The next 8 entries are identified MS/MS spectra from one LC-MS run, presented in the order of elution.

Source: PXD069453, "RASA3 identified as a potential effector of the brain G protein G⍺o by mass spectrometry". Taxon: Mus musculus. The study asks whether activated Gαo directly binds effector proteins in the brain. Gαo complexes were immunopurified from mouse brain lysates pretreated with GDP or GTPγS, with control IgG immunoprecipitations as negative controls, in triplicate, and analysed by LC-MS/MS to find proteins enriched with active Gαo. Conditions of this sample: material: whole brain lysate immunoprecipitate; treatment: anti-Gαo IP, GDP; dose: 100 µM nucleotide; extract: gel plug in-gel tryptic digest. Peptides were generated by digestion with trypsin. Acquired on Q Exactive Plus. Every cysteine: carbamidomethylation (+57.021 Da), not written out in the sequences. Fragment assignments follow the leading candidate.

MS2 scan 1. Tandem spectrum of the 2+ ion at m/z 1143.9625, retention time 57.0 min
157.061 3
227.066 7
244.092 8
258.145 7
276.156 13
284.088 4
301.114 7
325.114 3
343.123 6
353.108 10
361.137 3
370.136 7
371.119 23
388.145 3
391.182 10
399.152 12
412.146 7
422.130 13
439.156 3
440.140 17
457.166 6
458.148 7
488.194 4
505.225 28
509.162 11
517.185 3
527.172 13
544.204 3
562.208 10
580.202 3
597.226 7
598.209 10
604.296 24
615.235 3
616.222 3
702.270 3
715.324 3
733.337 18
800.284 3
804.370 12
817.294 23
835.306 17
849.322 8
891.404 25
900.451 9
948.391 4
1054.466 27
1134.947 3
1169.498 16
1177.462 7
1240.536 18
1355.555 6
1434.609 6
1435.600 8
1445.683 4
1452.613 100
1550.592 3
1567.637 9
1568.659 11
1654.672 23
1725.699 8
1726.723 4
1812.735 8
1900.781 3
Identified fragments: y13 (1452.613) | y4 (505.225) | y9 (1054.466) | y8 (891.404) | y5 (604.296) | b9-H2O (817.294) | y15 (1654.672) | b4-NH3 (371.119) | y6 (733.337) | y11 (1240.536) | b9 (835.306) | y10 (1169.498) | y2 (276.156) | y7 (804.370) | DPDA internal (399.152) | y3 (391.182) | b6 (562.208) | y14 (1567.637) | y13-NH3 (1435.600) | y16 (1725.699) | y17 (1812.735) | b2 (244.092) | b3 (301.114) | y2-H2O (258.145) | b2-NH3 (227.066) | b5-NH3 (458.148) | b4-H2O (370.136) | y12 (1355.555) | y13-H2O (1434.609) | b5-H2O (457.166) | y4-NH3 (488.194) | b3-NH3 (284.088) | b8-H2O (702.270) | prec-H2O(2+) (1134.947) | b7-NH3 (616.222) | b7-H2O (615.235) | b4 (388.145) | b6-H2O (544.204) | y6-H2O (715.324) | SASD internal (361.137)
Likeliest peptide: QDGSSSASDPDADYSAEVNDEK (prob. 99%)

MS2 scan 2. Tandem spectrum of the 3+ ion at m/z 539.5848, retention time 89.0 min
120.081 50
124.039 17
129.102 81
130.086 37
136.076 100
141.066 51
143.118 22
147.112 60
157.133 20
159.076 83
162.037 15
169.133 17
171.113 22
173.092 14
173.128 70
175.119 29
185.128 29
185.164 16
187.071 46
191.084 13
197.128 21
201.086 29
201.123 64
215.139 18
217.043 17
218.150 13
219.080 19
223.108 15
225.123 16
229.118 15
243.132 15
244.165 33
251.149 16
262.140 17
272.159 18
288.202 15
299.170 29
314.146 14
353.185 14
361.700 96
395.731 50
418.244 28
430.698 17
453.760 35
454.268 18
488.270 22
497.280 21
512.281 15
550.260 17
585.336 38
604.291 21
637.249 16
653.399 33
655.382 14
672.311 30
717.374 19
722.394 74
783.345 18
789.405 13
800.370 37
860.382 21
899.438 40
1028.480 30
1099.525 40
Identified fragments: a2 (159.076) | y1-H2O (129.102) | y1 (147.112) | b2 (187.071) | y7 (899.438) | y9 (1099.525) | y6 (800.370) | y1-NH3 (130.086) | y5 (672.311) | y8 (1028.480) | SLA internal (272.159) | y6-NH3 (783.345) | y9(2+) (550.260) | y2 (262.140) | y4 (512.281)
Likeliest peptide: GEMSLAEVQCHLDK (prob. 99%)

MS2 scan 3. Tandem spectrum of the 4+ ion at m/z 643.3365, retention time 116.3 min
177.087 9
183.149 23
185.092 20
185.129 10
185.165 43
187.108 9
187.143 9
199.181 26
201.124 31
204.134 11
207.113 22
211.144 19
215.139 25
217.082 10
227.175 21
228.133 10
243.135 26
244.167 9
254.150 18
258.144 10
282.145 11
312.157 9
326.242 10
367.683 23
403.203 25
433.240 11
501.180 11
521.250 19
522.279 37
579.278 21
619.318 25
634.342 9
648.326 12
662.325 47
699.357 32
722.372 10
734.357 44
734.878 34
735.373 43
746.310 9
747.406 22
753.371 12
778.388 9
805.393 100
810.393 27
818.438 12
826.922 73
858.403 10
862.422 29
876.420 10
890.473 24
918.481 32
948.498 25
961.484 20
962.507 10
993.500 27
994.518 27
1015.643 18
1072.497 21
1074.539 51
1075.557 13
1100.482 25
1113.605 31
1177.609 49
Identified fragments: b7 (805.393) | y14(2+) (826.922) | b6 (734.357) | b4 (522.279) | y12(2+) (734.878) | b8 (918.481) | y3 (403.203) | b6(2+) (367.683) | b5(3+) (207.113) | b19-H2O(2+) (1075.557) | b15-NH3(2+) (818.438) | PSP internal (282.145) | y4(3+) (187.108) | y13(2+) (778.388)
Likeliest peptide: HRIDPDAIPSPIQVIEDDRNNR (prob. 90%)

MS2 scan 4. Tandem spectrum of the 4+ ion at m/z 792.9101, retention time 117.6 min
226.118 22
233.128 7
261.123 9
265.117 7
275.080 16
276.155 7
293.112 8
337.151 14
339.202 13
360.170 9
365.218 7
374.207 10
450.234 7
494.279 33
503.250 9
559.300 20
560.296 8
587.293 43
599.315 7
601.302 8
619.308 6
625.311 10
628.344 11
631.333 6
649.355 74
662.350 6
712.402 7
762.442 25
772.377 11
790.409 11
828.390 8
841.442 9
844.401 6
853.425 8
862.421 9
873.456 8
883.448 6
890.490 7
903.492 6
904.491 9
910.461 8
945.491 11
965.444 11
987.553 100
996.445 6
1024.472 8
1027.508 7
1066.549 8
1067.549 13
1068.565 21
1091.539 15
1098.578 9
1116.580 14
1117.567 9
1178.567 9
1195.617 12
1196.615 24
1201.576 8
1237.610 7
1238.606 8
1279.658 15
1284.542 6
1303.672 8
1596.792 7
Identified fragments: y8 (987.553) | y5 (649.355) | b6 (587.293) | y8(2+) (494.279) | y6 (762.442) | PQ internal (226.118) | a6 (559.300) | y10 (1279.658) | b20(2+) (1091.539) | PQL internal (339.202) | b18(2+) (945.491) | LPY internal (374.207) | PY internal (261.123) | PYIE internal (503.250) | y9-H2O (1098.578) | YE internal (293.112) | b16(2+) (853.425) | b12 iso1 (1238.606) | PQLPYI internal (712.402) | b12 (1237.610) | b5 (450.234) | PY-CO internal (233.128) | y7 (890.490) | y2 (276.155) | YE-CO internal (265.117) | b12(2+) (619.308)
Likeliest peptide: [Gln->pyro-Glu]-QPALGHPGQRPDKEPNLAYEPQLPYIEK (prob. 90%)
Apparently also in the isolation window: CGGIQYLQSAIESR (2+), giving b3 (275.080) | y6 (662.350) | y7 (790.409) | y8 (903.492) | y9 (1066.549)

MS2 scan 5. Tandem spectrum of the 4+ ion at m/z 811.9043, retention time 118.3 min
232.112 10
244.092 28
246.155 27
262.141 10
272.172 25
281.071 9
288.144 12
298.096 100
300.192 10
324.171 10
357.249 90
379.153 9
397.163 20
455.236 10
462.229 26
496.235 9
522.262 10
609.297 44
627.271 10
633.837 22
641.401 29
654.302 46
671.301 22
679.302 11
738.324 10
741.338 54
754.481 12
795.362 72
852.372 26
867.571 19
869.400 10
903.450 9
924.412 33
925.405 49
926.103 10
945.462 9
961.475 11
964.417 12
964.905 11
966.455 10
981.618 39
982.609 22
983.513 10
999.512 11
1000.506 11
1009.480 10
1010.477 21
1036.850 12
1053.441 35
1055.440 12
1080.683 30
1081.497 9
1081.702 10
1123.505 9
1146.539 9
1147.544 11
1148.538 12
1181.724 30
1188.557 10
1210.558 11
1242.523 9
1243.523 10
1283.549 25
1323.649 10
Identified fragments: b2 (298.096) | y3 (357.249) | y9 (981.618) | y11 (1181.724) | y10 (1080.683) | y6 (641.401) | AGD internal (244.092) | b3 (397.163) | y8 (867.571) | y7 (754.481) | b5 (627.271) | b20-H2O(2+) (1123.505) | b3-H2O (379.153)
Likeliest peptide: HCVMVEAAGDRTEEFHGHTVNLLGNLPLK (prob. 90%)

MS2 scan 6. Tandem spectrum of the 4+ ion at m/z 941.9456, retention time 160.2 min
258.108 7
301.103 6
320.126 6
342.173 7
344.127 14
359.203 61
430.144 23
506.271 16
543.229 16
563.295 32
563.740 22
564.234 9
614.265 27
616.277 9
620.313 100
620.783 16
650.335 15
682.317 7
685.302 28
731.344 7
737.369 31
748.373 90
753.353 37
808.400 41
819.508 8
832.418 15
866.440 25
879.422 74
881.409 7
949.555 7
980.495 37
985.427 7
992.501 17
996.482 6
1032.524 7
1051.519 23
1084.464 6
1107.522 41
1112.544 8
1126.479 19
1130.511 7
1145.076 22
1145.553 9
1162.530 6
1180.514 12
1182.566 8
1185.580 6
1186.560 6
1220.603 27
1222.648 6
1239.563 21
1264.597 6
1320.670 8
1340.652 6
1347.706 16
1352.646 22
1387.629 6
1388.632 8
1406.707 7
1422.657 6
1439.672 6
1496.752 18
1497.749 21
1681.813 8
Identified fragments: y6 (620.313) | y7 (748.373) | y8 (879.422) | y3 (359.203) | y10 (1107.522) | y5 (563.295) | y11 (1220.603) | b10(2+) (563.740) | b12 (1352.646) | b11 (1239.563) | b10 (1126.479) | y9 (992.501) | y4 (506.271) | y7-NH3 (731.344) | y13 (1406.707) | EGA internal (258.108) | y3-NH3 (342.173) | b20(2+) (1130.511) | b13 (1439.672) | b13-NH3 (1422.657) | b3 (320.126)
Likeliest peptide: MTSHHFEGAQILSQLQCSGM[Oxidation]VSVLDLMQGGFPSR (prob. 90%)

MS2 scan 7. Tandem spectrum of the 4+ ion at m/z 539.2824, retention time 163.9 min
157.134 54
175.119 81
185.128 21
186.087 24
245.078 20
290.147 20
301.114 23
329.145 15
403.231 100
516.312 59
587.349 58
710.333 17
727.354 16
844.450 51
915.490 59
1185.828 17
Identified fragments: y3 (403.231) | y1 (175.119) | y4 (516.312) | y9 (915.490) | y5 (587.349) | a2 (157.134) | y8 (844.450) | NA internal (186.087) | NAD internal (301.114) | b2 (185.128) | y2 (290.147) | DE internal (245.078) | b7-NH3 (710.333) | b7 (727.354) | NDV internal (329.145)
Likeliest peptide: ALINADELANDVAGAEALLDR (prob. 90%)

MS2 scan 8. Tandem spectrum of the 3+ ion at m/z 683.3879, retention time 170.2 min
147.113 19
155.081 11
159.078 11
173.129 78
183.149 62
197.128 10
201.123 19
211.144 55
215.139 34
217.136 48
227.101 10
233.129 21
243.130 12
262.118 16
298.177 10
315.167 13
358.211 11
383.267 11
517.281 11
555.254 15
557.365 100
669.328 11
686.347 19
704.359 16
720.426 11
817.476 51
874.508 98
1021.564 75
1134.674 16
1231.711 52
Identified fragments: y5 (557.365) | y8 (874.508) | SI-CO internal (173.129) | y9 (1021.564) | IP-CO internal (183.149) | IP internal (211.144) | y11 (1231.711) | y7 (817.476) | a2 (215.139) | y1 (147.113) | b6-H2O (686.347) | SI internal (201.123) | b6 (704.359) | y10 (1134.674) | FN internal (262.118) | NSI internal (315.167) | b2 (243.130) | y6 (720.426) | PLF internal (358.211) | GP internal (155.081) | PSL internal (298.177)
Likeliest peptide: ELFNSIIPLFGPYPSLLK (prob. 99%)